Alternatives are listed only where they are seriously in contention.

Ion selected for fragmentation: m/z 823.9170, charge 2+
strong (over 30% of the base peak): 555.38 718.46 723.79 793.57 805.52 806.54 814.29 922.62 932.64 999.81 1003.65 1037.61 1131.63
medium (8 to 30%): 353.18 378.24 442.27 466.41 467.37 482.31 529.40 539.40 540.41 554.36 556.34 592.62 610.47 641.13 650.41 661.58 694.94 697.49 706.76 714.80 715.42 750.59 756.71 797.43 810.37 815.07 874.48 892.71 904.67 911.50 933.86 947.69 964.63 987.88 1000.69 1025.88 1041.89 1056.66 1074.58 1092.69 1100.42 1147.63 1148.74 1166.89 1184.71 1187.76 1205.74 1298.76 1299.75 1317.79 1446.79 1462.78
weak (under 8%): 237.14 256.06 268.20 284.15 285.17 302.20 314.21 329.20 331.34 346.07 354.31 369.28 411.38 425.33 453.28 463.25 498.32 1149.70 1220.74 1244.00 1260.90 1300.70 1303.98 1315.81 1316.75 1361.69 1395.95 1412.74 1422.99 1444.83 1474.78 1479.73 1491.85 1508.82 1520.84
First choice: TVEGEQALTYLQER(+10) (firm)
PTMs: a heavy SILAC label on R14; Explained intensity: 29%; Bond coverage: 10 of 13
Assigned peaks: 932.64 [y7], 718.46 [y5], 555.38 [y4], 1003.65 [y8], 723.79 [y12(2+)], 1131.63 [y9], 810.37 [b8-H2O], 442.27 [y3], 715.42 [b7], 1074.58 [b10-H2O], 1299.75 [y11-H2O], 1092.69 [b10], 1317.79 [y11], 1205.74 [b11], 911.50 [b9-H2O], 1187.76 [b11-H2O], 1446.79 [y12], 1462.78 [b13], 498.32 [b5-H2O], 1315.81 [b12-H2O], 425.33 [y3-NH3], 314.21 [y2], 369.28 [b4-H2O], 302.20 [a3], 1444.83 [b13-H2O]

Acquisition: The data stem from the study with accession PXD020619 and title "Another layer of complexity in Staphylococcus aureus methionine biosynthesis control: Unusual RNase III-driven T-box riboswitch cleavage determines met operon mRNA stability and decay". The biological source of the sample is Staphylococcus aureus subsp. aureus str. Newman. Recorded for this sample: strain: Newman; material: cells; medium: chemically defined medium without methionine; treatment: methionine addition after methionine deprivation; dose: 10 mM methionine. Peptides were generated by digestion with trypsin. Fragment m/z values are accurate only to about 0.5.